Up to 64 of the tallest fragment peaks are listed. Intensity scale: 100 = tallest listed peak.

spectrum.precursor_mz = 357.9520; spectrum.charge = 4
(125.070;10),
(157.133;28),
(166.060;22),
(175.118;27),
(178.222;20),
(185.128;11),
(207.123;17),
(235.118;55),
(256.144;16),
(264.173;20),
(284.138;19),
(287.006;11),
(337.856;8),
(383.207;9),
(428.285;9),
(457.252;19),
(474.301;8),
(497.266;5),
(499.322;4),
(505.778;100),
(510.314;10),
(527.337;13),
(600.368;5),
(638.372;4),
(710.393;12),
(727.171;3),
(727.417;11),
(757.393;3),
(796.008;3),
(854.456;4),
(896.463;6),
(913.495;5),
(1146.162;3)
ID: LAPHPWAEPVRR (99%)
Modified residues: none; Formula: C66H101N21O15; Error: +0.2 ppm; Share of listed intensity explained: 77%; Backbone bonds with an ion: 7 of 11; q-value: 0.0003; Protein match: Zn-dependent hydrolase of the beta-lactamase fold-like protein (MSMEI_5488, I7FSV3); Position in protein: 326-337; Organism: Mycolicibacterium smegmatis
Peak annotations: 505.778 (y8 2+), 235.118 (internal PH), 157.133 (a2), 175.118 (y1), 264.173 (y4 2+), 457.252 (y7 2+), 284.138 (internal PW), 207.123 (internal PH-CO), 256.144 (internal PW-CO), 527.337 (y4), 710.393 (y6-NH3), 185.128 (b2), 727.417 (y6), 510.314 (y4-NH3), 383.207 (y9 3+), 896.463 (y7-NH3), 913.495 (y7), 497.266 (y8-NH3 2+), 638.372 (y5-H2O)

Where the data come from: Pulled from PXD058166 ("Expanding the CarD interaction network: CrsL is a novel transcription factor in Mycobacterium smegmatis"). The origin of the sample is Mycolicibacterium smegmatis. The sample: material: cells; genotype: wild type (untagged); time: stationary phase (24 h); medium: Middlebrook 7H9 with 0.2% glycerol and 0.05% Tween 80; extract: anti-FLAG immunoprecipitation eluate. The proteins were cleaved with trypsin. Fragmentation was carried out by HCD, with Orbitrap Fusion Lumos as the instrument.